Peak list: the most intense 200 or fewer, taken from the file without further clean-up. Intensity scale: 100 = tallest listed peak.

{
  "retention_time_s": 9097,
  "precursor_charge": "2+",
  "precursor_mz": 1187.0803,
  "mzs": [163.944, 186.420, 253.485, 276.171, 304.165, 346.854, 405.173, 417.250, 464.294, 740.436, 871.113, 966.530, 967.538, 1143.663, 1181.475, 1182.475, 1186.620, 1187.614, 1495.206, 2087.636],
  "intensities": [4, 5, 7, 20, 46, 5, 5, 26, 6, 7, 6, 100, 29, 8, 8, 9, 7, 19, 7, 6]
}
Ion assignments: 464.29: y4, 740.44: y6 +YL, 966.53: y8 +PE, 304.17: b2 +[Carbamidomethyl]-VF, 417.25: b3 +I, 1181.48: b9, 276.17: a2, 967.54: y8 isotope, 1182.48: b9 isotope
Interpretation: [Carbamidomethyl]-VFIMDNC[Carbamidomethyl]EDLIPEYLGFIK
Confidence: weak, 40%
Observed mass: 2372.146 Da

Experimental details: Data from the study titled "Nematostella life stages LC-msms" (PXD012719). Species sampled: Nematostella vectensis. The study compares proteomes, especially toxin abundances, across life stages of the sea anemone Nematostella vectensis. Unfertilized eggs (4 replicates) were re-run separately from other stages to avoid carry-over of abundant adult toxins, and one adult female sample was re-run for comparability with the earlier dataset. Protein cleavage by trypsin. Instrument: Q Exactive; fragmentation: HCD.